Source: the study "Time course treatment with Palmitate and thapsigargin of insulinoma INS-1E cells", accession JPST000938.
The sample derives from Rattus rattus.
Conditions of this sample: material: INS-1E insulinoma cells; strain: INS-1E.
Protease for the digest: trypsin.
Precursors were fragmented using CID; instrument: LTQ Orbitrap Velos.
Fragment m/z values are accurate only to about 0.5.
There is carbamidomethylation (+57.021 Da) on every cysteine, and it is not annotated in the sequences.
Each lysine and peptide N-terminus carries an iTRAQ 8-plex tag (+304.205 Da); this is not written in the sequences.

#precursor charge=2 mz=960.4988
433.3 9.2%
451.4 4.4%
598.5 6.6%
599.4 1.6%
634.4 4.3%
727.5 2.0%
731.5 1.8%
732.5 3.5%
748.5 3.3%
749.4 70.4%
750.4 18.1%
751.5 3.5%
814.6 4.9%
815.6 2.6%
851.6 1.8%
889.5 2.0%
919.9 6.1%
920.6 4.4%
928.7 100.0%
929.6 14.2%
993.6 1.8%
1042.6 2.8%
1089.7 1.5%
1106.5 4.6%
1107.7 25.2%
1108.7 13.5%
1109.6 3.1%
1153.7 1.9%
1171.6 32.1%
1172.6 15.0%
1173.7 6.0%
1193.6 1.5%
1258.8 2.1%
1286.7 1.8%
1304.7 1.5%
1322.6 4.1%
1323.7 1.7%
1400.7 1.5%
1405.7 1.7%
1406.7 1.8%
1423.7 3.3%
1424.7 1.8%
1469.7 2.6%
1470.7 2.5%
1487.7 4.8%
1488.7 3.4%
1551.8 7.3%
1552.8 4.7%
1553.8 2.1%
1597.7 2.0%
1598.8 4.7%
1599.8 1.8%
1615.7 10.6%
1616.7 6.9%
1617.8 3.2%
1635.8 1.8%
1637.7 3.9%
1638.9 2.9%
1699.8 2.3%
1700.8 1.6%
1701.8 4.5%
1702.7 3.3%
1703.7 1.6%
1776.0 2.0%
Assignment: QSNDPM(+15.99)LSEFK
Confidence: 99%
Mods: oxidation on M6 | Elemental formula: C69[13C]14H134N20[15N]2O27S | Calculated monoisotopic mass: 1918.9920 Da | Mass error: -4.7 ppm | Residues the ladder does not order: S2-N3, P5-L7
Assignments:
433.3	b1+
451.4	y1+
598.5	y2+
599.4	y2+ M+1
634.4	b3+
727.5	y3+
732.5	b4-NH3+
749.4	b4+
750.4	b4+ M+1
814.6	y4+
815.6	y4+ M+1
1106.5	b7+
1153.7	y7-H2O+
1171.6	y7+
1172.6	y7+ M+1
1193.6	b8+
1304.7	b9-H2O+
1322.6	b9+
1323.7	b9+ M+1
1469.7	b10+
1487.7	y10+
1488.7	y10+ M+1